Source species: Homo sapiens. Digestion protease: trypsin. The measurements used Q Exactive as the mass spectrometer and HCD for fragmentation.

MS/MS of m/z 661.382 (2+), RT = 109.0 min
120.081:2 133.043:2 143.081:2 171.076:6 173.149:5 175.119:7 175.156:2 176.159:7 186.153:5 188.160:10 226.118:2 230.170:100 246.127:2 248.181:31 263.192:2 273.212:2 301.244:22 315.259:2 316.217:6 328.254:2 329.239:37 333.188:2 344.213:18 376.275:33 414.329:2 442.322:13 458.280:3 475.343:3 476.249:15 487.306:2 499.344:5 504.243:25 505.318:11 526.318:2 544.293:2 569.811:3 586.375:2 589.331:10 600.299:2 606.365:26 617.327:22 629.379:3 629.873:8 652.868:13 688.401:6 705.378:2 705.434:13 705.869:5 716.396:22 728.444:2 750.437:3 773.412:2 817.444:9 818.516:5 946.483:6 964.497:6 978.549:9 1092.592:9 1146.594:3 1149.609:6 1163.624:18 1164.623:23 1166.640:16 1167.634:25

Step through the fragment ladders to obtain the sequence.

The precursor at m/z 661.382, charge 2+, has a neutral mass of 1320.749 Da.

We read the y series from the C-terminus, starting from water plus a proton (19.018):
y1 376.275: +357.257 = K(+229.16)
y2 505.318: +129.043 = E
y3 606.365: +101.047 = T
y4 705.434: +99.069 = V
y5 818.516: +113.082 = L/I
y6 978.549: +160.033 = C(+57.02)
Last y ion to MH+: 343.21 = N with the terminal +229.16

The b series goes from the N-terminus, and its starting value is a proton (1.007):
b1 344.213: +343.206 = N with the terminal +229.16
b2 504.243: +160.030 = C(+57.02)
b3 617.327: +113.084 = L/I
b4 716.396: +99.069 = V
b5 817.444: +101.048 = T
b6 946.483: +129.039 = E
Remainder from the last b ion to MH+ minus water: 357.26 = K(+229.16)

Answer: the peptide is [TMT6plex]-NC[Carbamidomethyl]LVTEK[TMT6plex], with calculated mass 1320.748 Da. These steps cannot tell L from I.

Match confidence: confident, 99%
Marked peaks:
230.170	whole tag
376.275	y1
606.365	y3
504.243	b2
716.396	b4
617.327	b3
344.213	b1
476.249	a2
705.434	y4
652.868	prec-NH3^2
505.318	y2
589.331	a3
817.444	b5
978.549	y6
946.483	b6
316.217	a1
688.401	y4-NH3
818.516	y5
133.043	Imm-C(cam)
600.299	b3-NH3
487.306	y2-H2O